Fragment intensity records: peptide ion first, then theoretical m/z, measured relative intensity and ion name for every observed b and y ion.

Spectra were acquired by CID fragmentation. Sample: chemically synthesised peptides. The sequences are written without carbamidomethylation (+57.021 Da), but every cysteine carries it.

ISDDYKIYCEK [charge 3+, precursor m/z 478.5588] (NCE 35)
[147.113,0.01] [y1]
[201.123,0.05] [b2]
[276.155,0.01] [y2]
[300.128,0.01] [y4++]
[316.150,0.01] [b3]
[356.670,0.01] [y5++]
[361.671,0.01] [b6++]
[418.213,0.01] [b7++]
[420.718,0.01] [y6++]
[431.177,0.14] [b4]
[436.186,0.01] [y3]
[499.745,0.01] [b8++]
[502.250,0.28] [y7++]
[559.763,0.04] [y8++]
[579.760,0.01] [b9++]
[594.241,0.01] [b5]
[599.249,0.03] [y4]
[617.276,0.46] [y9++]
[644.282,0.01] [b10++]
[660.792,1.00] [y10++]
[712.333,0.03] [y5]
[722.336,0.01] [b6]
[835.420,0.01] [b7]
[840.428,0.01] [y6]
[998.483,0.01] [b8]
[1003.492,0.01] [y7]

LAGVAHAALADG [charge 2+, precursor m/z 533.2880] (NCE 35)
[185.128,0.06] [b2]
[191.066,0.11] [y2]
[242.150,0.02] [b3]
[262.103,0.07] [y3]
[275.161,0.01] [b6++]
[310.679,0.01] [b7++]
[341.218,0.04] [b4]
[346.198,0.01] [b8++]
[363.182,0.01] [y8++]
[375.187,0.08] [y4]
[402.740,0.07] [b9++]
[412.255,0.01] [b5]
[438.259,0.10] [b10++]
[441.227,0.02] [y10++]
[446.225,0.03] [y5]
[476.746,0.02] [y11++]
[495.772,1.00] [b11++]
[517.262,0.02] [y6]
[549.314,0.02] [b6]
[620.352,0.03] [b7]
[654.321,0.02] [y7]
[691.389,0.22] [b8]
[725.358,0.12] [y8]
[804.473,0.32] [b9]
[824.426,0.02] [y9]
[875.510,0.42] [b10]
[881.448,0.15] [y10]
[952.485,0.02] [y11]
[990.537,0.01] [b11]

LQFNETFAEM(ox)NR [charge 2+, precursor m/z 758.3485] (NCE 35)
[242.150,0.17] [b2]
[289.162,0.07] [y2]
[389.218,0.11] [b3]
[392.176,0.01] [y6++]
[436.197,0.26] [y3]
[503.261,0.06] [b4]
[564.243,0.02] [y9++]
[565.240,0.45] [y4]
[632.304,0.24] [b5]
[636.277,0.68] [y5]
[637.777,0.38] [y10++]
[701.806,0.06] [y11++]
[733.352,0.16] [b6]
[783.345,0.51] [y6]
[880.420,0.16] [b7]
[884.393,0.72] [y7]
[951.457,0.13] [b8]
[1013.436,0.24] [y8]
[1080.500,0.12] [b9]
[1127.479,0.38] [y9]
[1227.535,0.05] [b10]
[1274.547,1.00] [y10]
[1341.578,0.04] [b11]
[1402.606,0.01] [y11]

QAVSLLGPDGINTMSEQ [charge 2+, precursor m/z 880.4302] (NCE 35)
[276.119,0.01] [y2]
[299.171,0.03] [b3]
[363.151,0.09] [y3]
[386.203,0.02] [b4]
[494.192,0.03] [y4]
[499.287,0.07] [b5]
[595.239,0.14] [y5]
[612.372,0.40] [b6]
[669.393,0.07] [b7]
[709.282,0.24] [y6]
[766.446,0.02] [b8]
[822.366,0.03] [y7]
[881.473,0.01] [b9]
[938.494,0.02] [b10]
[994.415,0.01] [y9]
[1051.578,0.25] [b11]
[1091.467,0.16] [y10]
[1148.489,1.00] [y11]
[1165.621,0.11] [b12]
[1261.573,0.15] [y12]
[1266.669,0.05] [b13]
[1374.657,0.06] [y13]
[1397.709,0.21] [b14]
[1461.689,0.11] [y14]
[1484.741,0.05] [b15]
[1613.784,0.12] [b16]

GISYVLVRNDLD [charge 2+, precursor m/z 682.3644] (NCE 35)
[247.129,0.03] [y2]
[258.145,0.01] [b3]
[362.156,0.01] [y3]
[366.188,0.01] [y6++]
[421.208,0.01] [b4]
[472.264,0.01] [y8++]
[476.199,0.05] [y4]
[520.277,0.09] [b5]
[553.796,0.01] [y9++]
[559.304,0.21] [b10++]
[597.312,0.06] [y10++]
[615.846,1.00] [b11++]
[632.300,0.35] [y5]
[633.361,0.21] [b6]
[653.854,0.01] [y11++]
[731.368,0.19] [y6]
[732.429,0.22] [b7]
[844.452,0.22] [y7]
[888.530,0.21] [b8]
[943.521,0.08] [y8]
[1002.573,0.04] [b9]
[1106.584,0.02] [y9]
[1117.600,0.23] [b10]
[1193.616,0.03] [y10]
[1230.684,0.01] [b11]

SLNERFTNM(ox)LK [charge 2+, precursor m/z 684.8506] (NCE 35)
[201.123,0.04] [b2]
[260.197,0.31] [y2]
[315.166,0.07] [b3]
[374.193,0.01] [b6++]
[385.199,0.02] [y6++]
[407.232,0.21] [y3]
[424.717,0.03] [b7++]
[444.209,0.11] [b4]
[463.250,0.32] [y7++]
[481.738,0.11] [b8++]
[521.275,0.28] [y4]
[527.771,0.18] [y8++]
[555.256,0.69] [b9++]
[584.793,0.58] [y9++]
[600.310,0.54] [b5]
[611.798,0.14] [b10++]
[622.323,0.37] [y5]
[641.335,0.14] [y10++]
[747.378,0.30] [b6]
[769.391,0.33] [y6]
[848.426,0.53] [b7]
[925.492,0.31] [y7]
[962.469,0.60] [b8]
[1054.535,0.07] [y8]
[1109.504,0.75] [b9]
[1168.578,0.12] [y9]
[1222.589,1.00] [b10]